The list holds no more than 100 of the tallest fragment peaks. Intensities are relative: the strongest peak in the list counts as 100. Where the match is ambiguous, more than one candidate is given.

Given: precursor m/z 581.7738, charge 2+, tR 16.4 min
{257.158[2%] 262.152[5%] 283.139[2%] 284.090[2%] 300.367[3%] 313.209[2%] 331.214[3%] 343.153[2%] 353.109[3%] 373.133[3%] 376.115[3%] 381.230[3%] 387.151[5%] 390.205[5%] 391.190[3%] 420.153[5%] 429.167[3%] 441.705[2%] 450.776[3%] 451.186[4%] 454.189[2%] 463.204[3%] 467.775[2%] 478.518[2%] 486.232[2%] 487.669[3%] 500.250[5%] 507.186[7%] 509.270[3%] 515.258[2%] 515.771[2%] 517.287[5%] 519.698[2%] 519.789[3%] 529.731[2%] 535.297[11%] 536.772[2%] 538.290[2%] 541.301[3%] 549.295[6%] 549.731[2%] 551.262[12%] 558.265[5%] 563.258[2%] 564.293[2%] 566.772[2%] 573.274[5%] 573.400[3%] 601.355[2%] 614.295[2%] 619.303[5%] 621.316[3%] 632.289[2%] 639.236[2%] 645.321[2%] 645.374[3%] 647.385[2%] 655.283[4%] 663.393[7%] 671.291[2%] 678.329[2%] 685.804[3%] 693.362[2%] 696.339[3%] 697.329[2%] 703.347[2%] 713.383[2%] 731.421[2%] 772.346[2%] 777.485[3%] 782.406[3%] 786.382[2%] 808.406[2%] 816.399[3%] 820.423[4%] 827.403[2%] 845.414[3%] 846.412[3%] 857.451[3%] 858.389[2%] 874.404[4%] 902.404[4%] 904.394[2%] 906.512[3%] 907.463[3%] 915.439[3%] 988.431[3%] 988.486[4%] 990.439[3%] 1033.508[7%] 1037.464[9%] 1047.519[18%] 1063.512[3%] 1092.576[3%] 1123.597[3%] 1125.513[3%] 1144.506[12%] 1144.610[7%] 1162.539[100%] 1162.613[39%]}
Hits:
  DNASREVESR, 0.50
Explained peaks:
ion	m/z
y2	262.152
b3-NH3	284.090
y3	391.190
y9-H2O++	515.258
precursor-NH3++	573.274
y5	619.303
b6-H2O	655.283
b7	772.346
y7-NH3	845.414
y7-NH3 isotope	846.412
b9	988.431
y9	1047.519
precursor	1162.539

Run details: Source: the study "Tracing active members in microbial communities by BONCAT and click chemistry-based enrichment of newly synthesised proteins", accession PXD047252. Organisms in this study: Saccharomyces cerevisiae and Escherichia coli str. K-12 substr. W3110. Recorded for this sample: extract: newly synthesised protein eluate (amino acid-blocked streptavidin beads). Digest: trypsin. Analysis was carried out on Bruker Daltonics timsTOF series.